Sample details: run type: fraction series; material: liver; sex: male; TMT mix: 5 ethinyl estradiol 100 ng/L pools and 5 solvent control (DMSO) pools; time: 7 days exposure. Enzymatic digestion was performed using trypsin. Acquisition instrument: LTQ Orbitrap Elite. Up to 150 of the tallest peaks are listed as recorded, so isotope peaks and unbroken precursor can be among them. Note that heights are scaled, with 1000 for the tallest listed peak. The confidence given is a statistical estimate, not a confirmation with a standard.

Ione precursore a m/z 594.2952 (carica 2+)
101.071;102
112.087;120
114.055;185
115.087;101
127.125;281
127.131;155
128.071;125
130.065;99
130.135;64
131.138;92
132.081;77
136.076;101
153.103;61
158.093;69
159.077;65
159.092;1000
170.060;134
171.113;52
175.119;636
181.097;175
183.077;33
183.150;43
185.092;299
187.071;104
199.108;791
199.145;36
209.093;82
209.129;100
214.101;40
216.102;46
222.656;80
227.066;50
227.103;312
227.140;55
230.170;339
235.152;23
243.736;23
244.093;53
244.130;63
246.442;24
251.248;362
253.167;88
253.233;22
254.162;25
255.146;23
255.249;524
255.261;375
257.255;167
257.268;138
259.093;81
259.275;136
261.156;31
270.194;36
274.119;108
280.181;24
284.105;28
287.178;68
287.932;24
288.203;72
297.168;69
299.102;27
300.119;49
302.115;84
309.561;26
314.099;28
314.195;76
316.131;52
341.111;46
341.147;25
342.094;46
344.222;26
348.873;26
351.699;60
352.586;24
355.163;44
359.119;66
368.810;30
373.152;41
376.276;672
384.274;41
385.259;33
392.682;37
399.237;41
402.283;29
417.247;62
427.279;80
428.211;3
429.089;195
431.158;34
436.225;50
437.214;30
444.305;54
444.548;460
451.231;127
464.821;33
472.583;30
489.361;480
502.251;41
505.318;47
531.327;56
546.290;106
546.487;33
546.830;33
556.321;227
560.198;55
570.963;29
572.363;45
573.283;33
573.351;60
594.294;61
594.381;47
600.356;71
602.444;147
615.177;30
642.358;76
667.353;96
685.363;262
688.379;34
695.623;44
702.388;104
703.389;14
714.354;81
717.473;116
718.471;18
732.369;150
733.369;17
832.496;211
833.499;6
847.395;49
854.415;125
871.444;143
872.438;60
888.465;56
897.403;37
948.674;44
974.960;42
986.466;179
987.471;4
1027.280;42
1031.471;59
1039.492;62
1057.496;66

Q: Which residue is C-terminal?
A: Arginine (R)

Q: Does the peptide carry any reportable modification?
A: Yes: acetylation on the N-terminus.

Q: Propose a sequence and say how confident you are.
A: [Acetyl]-AADWEEIRR
Confidence: very high

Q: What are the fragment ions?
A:
- 112.087: Imm-R-NH3
- 114.055: b1
- 127.125: reporter ion
- 127.131: reporter ion
- 130.135: reporter ion
- 131.138: reporter ion
- 158.093: y1-NH3
- 159.092: Imm-W
- 175.119: y1
- 185.092: b2
- 287.178: y4^2
- 300.119: b3
- 314.195: y2-NH3
- 351.699: y5^2
- 373.152: ADW internal
- 399.237: EIR internal
- 427.279: y3-NH3
- 431.158: DWE internal
- 436.225: y6-NH3^2
- 444.305: y3
- 502.251: y7^2
- 556.321: y4-NH3
- 560.198: DWEE internal
- 573.351: y4
- 594.294: precursor^2
- 685.363: y5-NH3
- 702.388: y5
- 703.389: y5 M+1
- 871.444: y6-NH3
- 888.465: y6
- 986.466: y7-NH3
- 987.471: y7-NH3 M+1